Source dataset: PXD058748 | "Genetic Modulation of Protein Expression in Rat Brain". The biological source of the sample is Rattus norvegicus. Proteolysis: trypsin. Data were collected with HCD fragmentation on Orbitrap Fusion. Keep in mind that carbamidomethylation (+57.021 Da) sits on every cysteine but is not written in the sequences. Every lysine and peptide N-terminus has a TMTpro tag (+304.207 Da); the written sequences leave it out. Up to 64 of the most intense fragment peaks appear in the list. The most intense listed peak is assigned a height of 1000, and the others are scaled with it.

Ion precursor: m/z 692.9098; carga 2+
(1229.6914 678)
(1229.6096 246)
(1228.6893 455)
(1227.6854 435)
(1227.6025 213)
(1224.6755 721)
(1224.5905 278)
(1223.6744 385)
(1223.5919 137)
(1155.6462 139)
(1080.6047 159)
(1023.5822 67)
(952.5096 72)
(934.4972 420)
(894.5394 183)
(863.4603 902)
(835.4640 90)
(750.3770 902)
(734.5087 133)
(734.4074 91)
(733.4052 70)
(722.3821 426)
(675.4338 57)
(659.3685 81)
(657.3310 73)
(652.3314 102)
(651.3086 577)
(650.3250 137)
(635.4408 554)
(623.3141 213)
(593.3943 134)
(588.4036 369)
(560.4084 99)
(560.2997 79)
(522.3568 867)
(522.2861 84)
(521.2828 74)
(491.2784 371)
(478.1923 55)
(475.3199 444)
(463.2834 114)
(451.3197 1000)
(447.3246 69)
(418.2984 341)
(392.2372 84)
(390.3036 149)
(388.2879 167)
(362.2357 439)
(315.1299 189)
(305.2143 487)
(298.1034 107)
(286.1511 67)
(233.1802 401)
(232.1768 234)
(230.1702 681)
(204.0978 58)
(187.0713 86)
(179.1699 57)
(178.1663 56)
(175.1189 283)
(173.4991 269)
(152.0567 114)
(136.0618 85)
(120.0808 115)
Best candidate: GECVLAK (confidence 99%)
Formula: C48[13C]14H107N11[15N]4O17S; Theoretical neutral mass: 1383.8041 Da; Error: +0.7 ppm; Organism: Rattus norvegicus; Neutral mass: 1383.805 Da; Order not shown by the fragments: none
Fragment assignments: 451.3197 [y1], 522.3568 [y2], 635.4408 [y3], 734.5087 [y4], 894.5394 [y5], 1023.5822 [y6], 362.2357 [b1], 491.2784 [b2], 651.3086 [b3], 750.3770 [b4], 863.4603 [b5], 934.4972 [b6], 463.2834 [a2], 623.3141 [a3], 722.3821 [a4], 835.4640 [a5], 305.2143 [whole tag]